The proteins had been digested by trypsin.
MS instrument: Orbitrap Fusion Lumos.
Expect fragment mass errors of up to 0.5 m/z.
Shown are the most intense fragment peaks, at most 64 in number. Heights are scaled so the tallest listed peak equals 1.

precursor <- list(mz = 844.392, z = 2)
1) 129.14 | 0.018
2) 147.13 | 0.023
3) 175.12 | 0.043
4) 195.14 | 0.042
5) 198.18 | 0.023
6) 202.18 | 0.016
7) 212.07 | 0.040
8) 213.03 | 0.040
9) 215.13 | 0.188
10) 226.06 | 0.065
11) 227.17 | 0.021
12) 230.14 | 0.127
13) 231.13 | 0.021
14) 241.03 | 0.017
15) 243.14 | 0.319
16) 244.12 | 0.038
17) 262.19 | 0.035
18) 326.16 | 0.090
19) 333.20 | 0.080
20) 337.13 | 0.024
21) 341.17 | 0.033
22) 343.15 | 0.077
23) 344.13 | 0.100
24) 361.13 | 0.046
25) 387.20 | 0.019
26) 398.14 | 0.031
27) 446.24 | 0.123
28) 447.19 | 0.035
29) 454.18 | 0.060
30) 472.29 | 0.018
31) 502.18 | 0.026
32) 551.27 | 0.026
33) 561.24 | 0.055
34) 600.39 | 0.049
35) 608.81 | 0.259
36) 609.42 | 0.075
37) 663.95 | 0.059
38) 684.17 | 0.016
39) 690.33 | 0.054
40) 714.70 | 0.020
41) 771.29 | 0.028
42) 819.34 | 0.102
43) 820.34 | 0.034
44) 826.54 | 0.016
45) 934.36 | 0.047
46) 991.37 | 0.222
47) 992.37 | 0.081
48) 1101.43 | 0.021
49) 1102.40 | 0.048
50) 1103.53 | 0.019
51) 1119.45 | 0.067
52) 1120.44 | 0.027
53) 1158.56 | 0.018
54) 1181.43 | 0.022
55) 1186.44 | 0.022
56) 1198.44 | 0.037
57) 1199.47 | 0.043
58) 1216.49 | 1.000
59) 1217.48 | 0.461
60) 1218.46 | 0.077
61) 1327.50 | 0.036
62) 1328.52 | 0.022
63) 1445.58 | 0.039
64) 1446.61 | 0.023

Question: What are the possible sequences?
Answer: LETQPQGDEEDIASR, 99%

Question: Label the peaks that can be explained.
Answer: y11 1216.49 | y11 isotope 1217.48 | b2 243.14 | y11(2+) 608.81 | y9 991.37 | a2 215.13 | y4 446.24 | y7 819.34 | b3 344.13 | b3-H2O 326.16 | y9 isotope 992.37 | y3 333.20 | y10 1119.45 | b2-NH3 226.06 | b4-H2O 454.18 | y5 561.24 | y6 690.33 | y10-NH3 1102.40 | y8 934.36 | y11-NH3 1199.47 | y1 175.12 | y13 1445.58 | y11-H2O 1198.44 | y2 262.19 | y4 isotope 447.19 | y7 isotope 820.34 | y10 isotope 1120.44 | b5-H2O 551.27 | y13 isotope 1446.61 | y10-H2O 1101.43 | y10-NH3 isotope 1103.53 | b4 472.29

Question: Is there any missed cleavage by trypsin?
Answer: The peptide contains none.